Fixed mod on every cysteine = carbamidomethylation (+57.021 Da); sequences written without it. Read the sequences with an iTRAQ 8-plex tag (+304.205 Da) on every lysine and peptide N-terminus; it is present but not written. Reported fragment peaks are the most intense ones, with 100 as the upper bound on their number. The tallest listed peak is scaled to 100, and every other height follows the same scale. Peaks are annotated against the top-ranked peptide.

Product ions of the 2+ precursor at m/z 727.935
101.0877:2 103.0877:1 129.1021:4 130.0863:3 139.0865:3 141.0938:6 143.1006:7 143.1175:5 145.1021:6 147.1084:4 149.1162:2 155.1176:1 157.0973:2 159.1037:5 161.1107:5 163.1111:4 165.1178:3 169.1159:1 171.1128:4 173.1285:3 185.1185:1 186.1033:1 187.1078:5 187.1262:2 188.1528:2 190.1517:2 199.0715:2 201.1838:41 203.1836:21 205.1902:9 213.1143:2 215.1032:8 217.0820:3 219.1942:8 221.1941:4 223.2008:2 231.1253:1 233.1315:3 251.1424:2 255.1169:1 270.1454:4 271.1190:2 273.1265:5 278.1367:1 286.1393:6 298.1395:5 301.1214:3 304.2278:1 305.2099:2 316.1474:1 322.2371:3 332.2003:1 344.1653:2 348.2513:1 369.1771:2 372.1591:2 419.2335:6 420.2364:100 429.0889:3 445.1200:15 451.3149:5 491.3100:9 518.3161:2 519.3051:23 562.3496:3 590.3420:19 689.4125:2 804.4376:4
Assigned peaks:
y1 +K	451.3149
y7++	518.3161
b1 +D	420.2364
b2 +V	519.3051
b3 +A	590.3420
b4 +V	689.4125
b5 +D	804.4376
a2	491.3100
a3	562.3496
internal AVD	286.1393
internal VDT-H2O	298.1395
internal VDT	316.1474
whole tag	305.2099
Sequence: DVAVDTVK
Estimated probability: 0.99
Chemical formula: C50[13C]14H111N15[15N]2O20 | Calculated mass: 1453.8602 Da | Share of listed intensity explained: 42% | Bonds covered: 6 of 7 | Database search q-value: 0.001 | Source protein: Synaptojanin-1 (Synj1, Q62910)

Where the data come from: Sample: Rattus rattus. Sample conditions: material: INS-1E insulinoma cells; strain: INS-1E. Digestion: trypsin. Acquisition: HCD on LTQ Orbitrap Velos.